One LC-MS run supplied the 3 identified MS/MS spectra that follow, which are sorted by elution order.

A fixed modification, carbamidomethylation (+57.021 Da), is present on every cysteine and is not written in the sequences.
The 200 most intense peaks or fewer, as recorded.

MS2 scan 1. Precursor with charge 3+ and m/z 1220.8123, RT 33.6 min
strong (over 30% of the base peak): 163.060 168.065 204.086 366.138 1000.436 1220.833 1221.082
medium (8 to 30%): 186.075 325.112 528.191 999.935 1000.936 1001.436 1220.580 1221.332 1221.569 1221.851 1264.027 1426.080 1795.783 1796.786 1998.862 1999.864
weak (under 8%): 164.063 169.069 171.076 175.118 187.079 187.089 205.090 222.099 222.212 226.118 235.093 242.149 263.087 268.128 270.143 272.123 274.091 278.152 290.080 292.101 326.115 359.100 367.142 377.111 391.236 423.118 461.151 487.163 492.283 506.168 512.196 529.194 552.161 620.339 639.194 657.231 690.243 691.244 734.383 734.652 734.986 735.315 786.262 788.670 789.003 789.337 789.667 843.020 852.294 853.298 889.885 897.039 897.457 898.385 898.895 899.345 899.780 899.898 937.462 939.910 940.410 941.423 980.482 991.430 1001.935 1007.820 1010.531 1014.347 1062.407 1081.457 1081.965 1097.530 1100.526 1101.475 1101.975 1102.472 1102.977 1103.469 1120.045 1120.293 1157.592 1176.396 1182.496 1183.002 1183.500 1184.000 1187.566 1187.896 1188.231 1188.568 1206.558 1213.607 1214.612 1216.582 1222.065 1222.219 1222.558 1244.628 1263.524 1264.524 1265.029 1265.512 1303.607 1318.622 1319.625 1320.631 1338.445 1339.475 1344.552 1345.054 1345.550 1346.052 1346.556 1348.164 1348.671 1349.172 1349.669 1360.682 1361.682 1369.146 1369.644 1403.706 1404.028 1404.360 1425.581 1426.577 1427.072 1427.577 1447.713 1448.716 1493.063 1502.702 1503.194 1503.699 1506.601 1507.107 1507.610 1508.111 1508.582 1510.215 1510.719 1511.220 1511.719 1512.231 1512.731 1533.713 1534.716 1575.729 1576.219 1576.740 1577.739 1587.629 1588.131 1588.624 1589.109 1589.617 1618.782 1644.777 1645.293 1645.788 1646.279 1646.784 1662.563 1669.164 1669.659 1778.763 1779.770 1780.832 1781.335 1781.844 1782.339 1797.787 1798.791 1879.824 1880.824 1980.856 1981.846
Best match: MMCESFIYNQTLMK carrying about 1865 Da of N-glycan of unsettled composition 0.90
Matched peaks: 278.15 [y2 +MK] | 391.24 [y3 +L] | 492.28 [y4 +T] | 620.34 [y5 +Q] | 734.38 [y6 +N] | 897.46 [y7 +Y] | 1010.53 [y8 +I] | 1157.59 [y9 +F] | 1244.63 [y10 +S] | 1533.71 [y12 +CE] | 263.09 [b2 +MM] | 423.12 [b3 +C] | 552.16 [b4 +E] | 639.19 [b5 +S] | 786.26 [b6 +F] | 899.35 [b7 +I] | 1062.41 [b8 +Y] | 235.09 [a2] | 168.07 [HexNAc-2H2O oxonium] | 186.08 [HexNAc-H2O oxonium] | 204.09 [HexNAc oxonium] | 366.14 [HexHexNAc oxonium] | 528.19 [Hex2HexNAc oxonium] | 734.65 [Y2³⁺] | 788.67 [Y3³⁺] | 898.39 [Y0²⁺] | 999.94 [Y1²⁺] | 1101.48 [Y2²⁺] | 1182.50 [Y3²⁺] | 1263.52 [Y4²⁺] | 1344.55 [Y5²⁺] | 1795.78 [Y0] | 1998.86 [Y1] | 290.08 [internal-CE] | 359.10 [internal-CES-H2O] | 377.11 [internal-CES] | 169.07 [HexNAc-2H2O oxonium+i] | 187.08 [HexNAc-H2O oxonium+i] | 205.09 [HexNAc oxonium+i] | 367.14 [HexHexNAc oxonium+i] | 529.19 [Hex2HexNAc oxonium+i] | 734.99 [Y2³⁺+i] | 735.32 [Y2³⁺+2i] | 789.00 [Y3³⁺+i] | 789.34 [Y3³⁺+2i] | 789.67 [Y3³⁺+3i] | 898.90 [Y0²⁺+i] | 1000.44 [Y1²⁺+i] | 1000.94 [Y1²⁺+2i] | 1001.44 [Y1²⁺+3i] | 1101.98 [Y2²⁺+i] | 1102.47 [Y2²⁺+2i] | 1102.98 [Y2²⁺+3i] | 1183.00 [Y3²⁺+i] | 1183.50 [Y3²⁺+2i] | 1184.00 [Y3²⁺+3i] | 1264.03 [Y4²⁺+i] | 1264.52 [Y4²⁺+2i] | 1265.03 [Y4²⁺+3i] | 1345.05 [Y5²⁺+i] | 1345.55 [Y5²⁺+2i] | 1346.05 [Y5²⁺+3i] | 1534.72 [y12+i] | 1796.79 [Y0+i] | 1797.79 [Y0+2i] | 1798.79 [Y0+3i] | 1999.86 [Y1+i]

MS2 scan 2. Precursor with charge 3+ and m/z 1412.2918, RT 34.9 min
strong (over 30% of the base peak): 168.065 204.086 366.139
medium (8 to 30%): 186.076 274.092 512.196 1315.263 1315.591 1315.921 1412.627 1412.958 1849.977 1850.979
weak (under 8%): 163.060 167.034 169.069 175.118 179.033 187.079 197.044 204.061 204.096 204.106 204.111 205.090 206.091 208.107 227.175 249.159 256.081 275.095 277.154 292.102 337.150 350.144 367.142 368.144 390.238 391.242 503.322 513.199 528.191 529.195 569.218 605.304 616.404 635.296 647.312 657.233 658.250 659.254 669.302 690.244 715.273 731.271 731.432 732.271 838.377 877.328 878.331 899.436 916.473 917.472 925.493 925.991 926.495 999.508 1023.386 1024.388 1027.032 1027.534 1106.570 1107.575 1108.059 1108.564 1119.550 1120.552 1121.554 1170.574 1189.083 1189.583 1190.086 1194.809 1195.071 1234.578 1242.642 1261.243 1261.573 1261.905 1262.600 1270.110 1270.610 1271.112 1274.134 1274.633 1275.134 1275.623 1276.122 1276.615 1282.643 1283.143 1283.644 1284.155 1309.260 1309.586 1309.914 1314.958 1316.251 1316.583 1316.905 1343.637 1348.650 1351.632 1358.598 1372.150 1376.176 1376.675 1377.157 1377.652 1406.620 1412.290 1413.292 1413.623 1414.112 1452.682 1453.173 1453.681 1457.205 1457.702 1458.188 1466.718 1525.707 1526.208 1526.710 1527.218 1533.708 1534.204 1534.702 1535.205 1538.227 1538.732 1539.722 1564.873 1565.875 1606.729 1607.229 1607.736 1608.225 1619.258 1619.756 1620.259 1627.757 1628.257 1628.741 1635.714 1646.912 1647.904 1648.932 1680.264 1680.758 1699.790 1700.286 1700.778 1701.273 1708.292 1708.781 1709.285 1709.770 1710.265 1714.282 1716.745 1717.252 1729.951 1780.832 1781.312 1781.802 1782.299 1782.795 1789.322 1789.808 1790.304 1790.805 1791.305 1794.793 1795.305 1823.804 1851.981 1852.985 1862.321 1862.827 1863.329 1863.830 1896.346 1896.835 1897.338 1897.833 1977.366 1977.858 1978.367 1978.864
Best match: YIIILDPAISGNETK carrying about 2588 Da of N-glycan of unsettled composition 0.90
Matched peaks: 916.47 [y9] | 277.15 [b2 +YI] | 390.24 [b3 +I] | 503.32 [b4 +I] | 249.16 [a2] | 168.07 [HexNAc-2H2O oxonium] | 186.08 [HexNAc-H2O oxonium] | 204.09 [HexNAc oxonium] | 366.14 [HexHexNAc oxonium] | 512.20 [HexHexNAcFuc oxonium] | 528.19 [Hex2HexNAc oxonium] | 925.49 [Y1²⁺] | 1189.08 [Y4²⁺] | 1270.11 [Y5²⁺] | 1646.91 [Y0] | 1849.98 [Y1] | 1412.29 [precursor³⁺] | 227.18 [internal-II] | 169.07 [HexNAc-2H2O oxonium+i] | 187.08 [HexNAc-H2O oxonium+i] | 367.14 [HexHexNAc oxonium+i] | 368.14 [HexHexNAc oxonium+2i] | 391.24 [b3+i] | 513.20 [HexHexNAcFuc oxonium+i] | 529.20 [Hex2HexNAc oxonium+i] | 917.47 [y9+i] | 925.99 [Y1²⁺+i] | 926.50 [Y1²⁺+2i] | 1189.58 [Y4²⁺+i] | 1190.09 [Y4²⁺+2i] | 1270.61 [Y5²⁺+i] | 1271.11 [Y5²⁺+2i] | 1412.63 [precursor³⁺+i] | 1412.96 [precursor³⁺+2i] | 1413.29 [precursor³⁺+3i] | 1647.90 [Y0+i] | 1850.98 [Y1+i] | 1851.98 [Y1+2i] | 1852.99 [Y1+3i]

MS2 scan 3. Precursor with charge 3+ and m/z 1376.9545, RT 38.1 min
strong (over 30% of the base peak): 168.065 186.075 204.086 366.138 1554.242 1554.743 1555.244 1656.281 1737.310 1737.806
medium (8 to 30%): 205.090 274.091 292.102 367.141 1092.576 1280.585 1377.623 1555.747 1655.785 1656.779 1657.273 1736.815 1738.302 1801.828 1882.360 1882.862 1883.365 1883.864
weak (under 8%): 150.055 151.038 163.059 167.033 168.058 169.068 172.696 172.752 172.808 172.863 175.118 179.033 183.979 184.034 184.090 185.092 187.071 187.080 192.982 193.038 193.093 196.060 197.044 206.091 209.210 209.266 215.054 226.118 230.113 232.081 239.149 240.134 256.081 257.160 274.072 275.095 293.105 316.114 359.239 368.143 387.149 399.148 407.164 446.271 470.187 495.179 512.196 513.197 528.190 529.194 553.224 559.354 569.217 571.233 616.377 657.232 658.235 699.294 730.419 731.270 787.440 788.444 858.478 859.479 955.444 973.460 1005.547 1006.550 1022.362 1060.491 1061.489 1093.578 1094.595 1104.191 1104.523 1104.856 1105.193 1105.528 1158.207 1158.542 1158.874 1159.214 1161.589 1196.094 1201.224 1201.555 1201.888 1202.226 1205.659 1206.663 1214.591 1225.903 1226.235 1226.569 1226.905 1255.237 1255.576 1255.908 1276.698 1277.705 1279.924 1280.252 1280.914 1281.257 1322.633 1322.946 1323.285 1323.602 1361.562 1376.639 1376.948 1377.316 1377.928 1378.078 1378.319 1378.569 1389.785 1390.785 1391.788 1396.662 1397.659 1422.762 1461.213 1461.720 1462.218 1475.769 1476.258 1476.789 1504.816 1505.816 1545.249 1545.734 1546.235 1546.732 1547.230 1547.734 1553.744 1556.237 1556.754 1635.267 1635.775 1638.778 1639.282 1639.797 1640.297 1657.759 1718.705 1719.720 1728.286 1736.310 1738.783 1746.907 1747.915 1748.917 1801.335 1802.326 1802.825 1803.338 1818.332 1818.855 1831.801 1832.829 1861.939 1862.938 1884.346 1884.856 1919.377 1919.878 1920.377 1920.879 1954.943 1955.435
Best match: ADEATTQKQSGEDNQDLAISFAGNGLSALR with O-linked sugar of composition HexNAc2Hex2NeuAc1 (+1021.360 Da); the site is not settled 0.90
Matched peaks: 175.12 [y1 +R] | 359.24 [y3 +AL] | 446.27 [y4 +S] | 616.38 [y6 +GL] | 787.44 [y8 +GN] | 858.48 [y9 +A] | 1005.55 [y10 +F] | 1092.58 [y11 +S] | 1205.66 [y12 +I] | 1276.70 [y13 +A] | 1389.79 [y14 +L] | 1504.82 [y15 +D] | 1746.91 [y17 +NQ] | 1861.94 [y18 +D] | 1196.09 [y23²⁺] | 1461.21 [y28²⁺] | 187.07 [b2 +AD] | 316.11 [b3 +E] | 387.15 [b4 +A] | 973.46 [b9] | 1060.49 [b10 +S] | 1718.71 [b16] | 470.19 [b5-H2O] | 571.23 [b6-H2O] | 699.29 [b7-H2O] | 168.07 [HexNAc-2H2O oxonium] | 186.08 [HexNAc-H2O oxonium] | 204.09 [HexNAc oxonium] | 274.09 [NeuAc-H2O oxonium] | 292.10 [NeuAc oxonium] | 366.14 [HexHexNAc oxonium] | 528.19 [Hex2HexNAc oxonium] | 657.23 [HexHexNAcNeuAc oxonium] | 1104.19 [Y1³⁺] | 1554.24 [Y0²⁺] | 1655.79 [Y1²⁺] | 1376.95 [precursor³⁺] | 230.11 [internal-TQ] | 257.16 [internal-QK] | 169.07 [HexNAc-2H2O oxonium+i] | 187.08 [HexNAc-H2O oxonium+i] | 205.09 [HexNAc oxonium+i] | 206.09 [HexNAc oxonium+2i] | 275.10 [NeuAc-H2O oxonium+i] | 293.11 [NeuAc oxonium+i] | 367.14 [HexHexNAc oxonium+i] | 368.14 [HexHexNAc oxonium+2i] | 529.19 [Hex2HexNAc oxonium+i] | 658.24 [HexHexNAcNeuAc oxonium+i] | 788.44 [y8+i] | 859.48 [y9+i] | 1006.55 [y10+i] | 1061.49 [b10+i] | 1093.58 [y11+i] | 1104.52 [Y1³⁺+i] | 1104.86 [Y1³⁺+2i] | 1105.19 [Y1³⁺+3i] | 1206.66 [y12+i] | 1277.71 [y13+i] | 1390.79 [y14+i] | 1391.79 [y14+2i] | 1461.72 [y28²⁺+i] | 1462.22 [y28²⁺+2i] | 1505.82 [y15+i] | 1554.74 [Y0²⁺+i] | 1555.24 [Y0²⁺+2i] | 1555.75 [Y0²⁺+3i] | 1656.28 [Y1²⁺+i] | 1656.78 [Y1²⁺+2i] | 1657.27 [Y1²⁺+3i] | 1719.72 [b16+i] | 1747.92 [y17+i] | 1748.92 [y17+2i] | 1862.94 [y18+i]

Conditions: Digestion: trypsin. Fragment ions were generated by HCD.